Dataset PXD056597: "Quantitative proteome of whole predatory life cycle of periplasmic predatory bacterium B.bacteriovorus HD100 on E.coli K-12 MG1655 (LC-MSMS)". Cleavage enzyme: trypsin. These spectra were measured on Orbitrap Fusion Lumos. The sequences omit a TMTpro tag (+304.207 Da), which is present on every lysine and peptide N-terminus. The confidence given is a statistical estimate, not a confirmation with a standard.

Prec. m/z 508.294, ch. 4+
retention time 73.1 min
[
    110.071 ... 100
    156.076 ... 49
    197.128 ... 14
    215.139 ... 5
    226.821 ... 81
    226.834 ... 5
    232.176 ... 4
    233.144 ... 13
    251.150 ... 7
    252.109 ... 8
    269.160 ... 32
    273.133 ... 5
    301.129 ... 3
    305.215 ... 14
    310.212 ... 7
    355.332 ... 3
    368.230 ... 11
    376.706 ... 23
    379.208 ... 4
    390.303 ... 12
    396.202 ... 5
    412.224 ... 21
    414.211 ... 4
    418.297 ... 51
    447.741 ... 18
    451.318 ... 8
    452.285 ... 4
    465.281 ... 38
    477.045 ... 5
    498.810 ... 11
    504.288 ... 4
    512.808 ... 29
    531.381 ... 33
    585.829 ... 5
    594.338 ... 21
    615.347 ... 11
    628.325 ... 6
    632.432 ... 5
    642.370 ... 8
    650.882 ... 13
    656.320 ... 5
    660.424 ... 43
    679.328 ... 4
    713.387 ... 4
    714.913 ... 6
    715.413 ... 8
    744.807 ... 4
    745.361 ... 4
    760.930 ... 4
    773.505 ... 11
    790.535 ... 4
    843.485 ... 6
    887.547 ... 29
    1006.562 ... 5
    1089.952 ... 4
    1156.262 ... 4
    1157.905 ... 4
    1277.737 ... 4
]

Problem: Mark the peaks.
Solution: immonium H (110.071), y1 (156.076), int(PV) (197.128), y4^2 (233.144), y2-H2O (251.150), int(NH) (252.109), y2 (269.160), int(HY-CO) (273.133), int(HY) (301.129), whole tag (305.215), int(PVL) (310.212), y3 (368.230), int(LQH) (379.208), a1 (390.303), int(HYL) (414.211), b1 (418.297), y4 (465.281), b6^2 (512.808), b2 (531.381), b7-NH3^2 (585.829), b7^2 (594.338), a3 (632.432), b8-NH3^2 (642.370), b8^2 (650.882), b3 (660.424), b9^2 (714.913), b9^2 13C (715.413), b4 (773.505), y7 (843.485), b5 (887.547)

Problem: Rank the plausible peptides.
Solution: IIEINHYLQHPVLH (prob. 99%)

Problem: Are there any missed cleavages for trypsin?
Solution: No, none.